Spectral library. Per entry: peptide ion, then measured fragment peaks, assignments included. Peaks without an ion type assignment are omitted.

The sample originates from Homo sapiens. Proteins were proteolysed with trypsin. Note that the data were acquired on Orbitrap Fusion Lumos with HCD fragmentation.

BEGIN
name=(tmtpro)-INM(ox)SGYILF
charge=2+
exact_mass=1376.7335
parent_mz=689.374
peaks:
823.430 (100) b5;
986.492 (99) b6;
136.075 (83) Imm-Y;
922.495 (35) b6-CH4SO;
958.498 (35) a6;
532.341 (32) b2;
418.298 (30) b1;
279.170 (20) y2;
120.081 (19) Imm-F;
759.431 (18) b5-CH4SO;
1099.576 (15) b7;
679.377 (13) b3;
305.214 (12) intact tag;
766.409 (11) b4;
199.180 (11) internal IL-CO;
1035.578 (10) b7-CH4SO;
166.086 (10) y1;
805.419 (6) b5-H2O;
390.303 (6) a1;
1071.582 (6) a7;
615.380 (4) b3-CH4SO;
227.175 (4) internal IL;
702.409 (4) b4-CH4SO;
795.433 (3) a5;
504.346 (3) a2
END
Reliability: very strong